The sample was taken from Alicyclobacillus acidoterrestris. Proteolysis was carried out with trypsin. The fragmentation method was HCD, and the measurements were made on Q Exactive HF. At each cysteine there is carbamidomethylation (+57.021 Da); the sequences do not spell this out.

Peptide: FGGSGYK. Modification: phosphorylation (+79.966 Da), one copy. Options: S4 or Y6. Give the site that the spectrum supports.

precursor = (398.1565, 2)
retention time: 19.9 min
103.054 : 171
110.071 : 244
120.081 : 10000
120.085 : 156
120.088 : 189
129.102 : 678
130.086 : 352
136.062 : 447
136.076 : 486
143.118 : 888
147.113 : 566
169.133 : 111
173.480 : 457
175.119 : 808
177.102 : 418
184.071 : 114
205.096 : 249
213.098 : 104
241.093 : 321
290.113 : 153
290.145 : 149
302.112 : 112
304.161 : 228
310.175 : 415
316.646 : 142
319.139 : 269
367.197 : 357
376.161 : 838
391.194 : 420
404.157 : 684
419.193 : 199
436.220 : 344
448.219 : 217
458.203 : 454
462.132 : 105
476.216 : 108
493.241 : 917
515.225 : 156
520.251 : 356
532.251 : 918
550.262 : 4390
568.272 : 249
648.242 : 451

The modification sits at S4, so the peptide is FGGS(+79.97)GYK. It is S4, and not Y6, that fits y2 at 310.175 and y3 at 367.197.

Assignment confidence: 99%
Peak labels:
y1: 147.113
y2: 310.175
y3: 367.197
y6: 648.242
b2: 205.096
y1-H2O: 129.102
y1-NH3: 130.086
y4-H3PO4: 436.220
y5-H3PO4: 493.241
y6-H3PO4: 550.262
a2: 177.102
Imm-F: 120.081
Imm-Y: 136.076